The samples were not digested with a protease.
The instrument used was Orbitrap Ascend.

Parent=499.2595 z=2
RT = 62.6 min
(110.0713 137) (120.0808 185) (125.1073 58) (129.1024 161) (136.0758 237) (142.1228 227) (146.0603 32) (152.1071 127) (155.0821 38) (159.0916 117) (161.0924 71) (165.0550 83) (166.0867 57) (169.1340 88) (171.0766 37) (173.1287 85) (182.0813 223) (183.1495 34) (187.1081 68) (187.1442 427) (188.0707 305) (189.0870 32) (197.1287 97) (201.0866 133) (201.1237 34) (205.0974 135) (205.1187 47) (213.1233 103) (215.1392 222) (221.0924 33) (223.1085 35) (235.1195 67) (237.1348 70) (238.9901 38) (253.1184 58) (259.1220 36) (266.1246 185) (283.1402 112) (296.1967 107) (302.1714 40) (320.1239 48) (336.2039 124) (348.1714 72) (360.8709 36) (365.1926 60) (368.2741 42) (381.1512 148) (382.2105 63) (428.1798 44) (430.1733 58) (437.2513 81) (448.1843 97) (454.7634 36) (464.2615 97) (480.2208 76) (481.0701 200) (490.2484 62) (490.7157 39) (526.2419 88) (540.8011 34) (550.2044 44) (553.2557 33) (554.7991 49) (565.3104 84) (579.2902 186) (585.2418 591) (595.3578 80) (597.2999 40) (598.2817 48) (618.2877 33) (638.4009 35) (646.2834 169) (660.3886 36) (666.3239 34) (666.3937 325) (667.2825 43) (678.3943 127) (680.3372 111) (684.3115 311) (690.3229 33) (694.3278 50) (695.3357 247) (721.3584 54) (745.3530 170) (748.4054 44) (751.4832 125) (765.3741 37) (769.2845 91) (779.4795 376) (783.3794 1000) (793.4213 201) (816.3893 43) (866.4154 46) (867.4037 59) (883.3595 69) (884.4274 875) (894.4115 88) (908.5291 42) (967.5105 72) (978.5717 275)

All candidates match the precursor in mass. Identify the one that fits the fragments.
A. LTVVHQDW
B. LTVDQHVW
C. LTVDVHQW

Option A: LTVVHQDW. b and y ions matched: 10 for A, 6 for B and 6 for C.

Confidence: 0.99
Peak identities:
y1 +W: 205.10
y2 +D: 320.12
y3 +Q: 448.18
y4 +H: 585.24
y5 +V: 684.31
y6 +V: 783.38
y7 +T: 884.43
b2 +LT: 215.14
b6: 678.39
b7 +D: 793.42
y3-H2O: 430.17
y5-NH3: 667.28
y6-H2O: 765.37
y7-H2O: 866.42
y7-NH3: 867.40
b2-H2O: 197.13
b3-H2O: 296.20
b6-H2O: 660.39
a2: 187.14
internal VVH: 336.20
internal VHQ: 365.19
internal HQD: 381.15
internal TVVH: 437.25
internal VVHQ: 464.26
internal VHQD: 480.22
imm. H: 110.07
imm. W: 159.09